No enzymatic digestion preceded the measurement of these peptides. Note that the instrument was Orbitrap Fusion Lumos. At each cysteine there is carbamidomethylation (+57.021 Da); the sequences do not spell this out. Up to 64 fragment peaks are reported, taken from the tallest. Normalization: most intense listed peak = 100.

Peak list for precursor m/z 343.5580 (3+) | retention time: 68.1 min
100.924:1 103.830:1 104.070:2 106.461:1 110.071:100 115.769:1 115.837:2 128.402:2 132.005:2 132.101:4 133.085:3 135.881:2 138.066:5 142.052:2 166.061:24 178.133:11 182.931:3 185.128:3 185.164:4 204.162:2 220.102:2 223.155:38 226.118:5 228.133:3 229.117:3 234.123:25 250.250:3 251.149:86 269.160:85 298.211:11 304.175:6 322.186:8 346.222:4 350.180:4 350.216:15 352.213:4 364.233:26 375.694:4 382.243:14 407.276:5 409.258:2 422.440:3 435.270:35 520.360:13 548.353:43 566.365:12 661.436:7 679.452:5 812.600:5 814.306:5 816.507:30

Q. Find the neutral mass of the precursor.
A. Neutral mass: 1027.652 Da; formula: (m/z − 1.00728) × 3.

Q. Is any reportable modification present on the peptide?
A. Negative.

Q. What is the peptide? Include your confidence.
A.
1) VLHLAIIHL, probability 0.99

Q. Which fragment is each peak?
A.
110.071  immonium H
132.101  y1
185.164  a2
251.149  y2-H2O
269.160  y2
298.211  internal LAI
322.186  internal HLA
350.216  b3
364.233  y3-H2O
382.243  y3
435.270  internal LHLA
566.365  y5
679.452  y6
816.507  y7

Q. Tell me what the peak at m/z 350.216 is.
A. Ion b3 is the peak at m/z 350.216: the first 3 residues (VLH), charge 1+.

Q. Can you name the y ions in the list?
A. y1, y2, y3, y5, y6 and y7.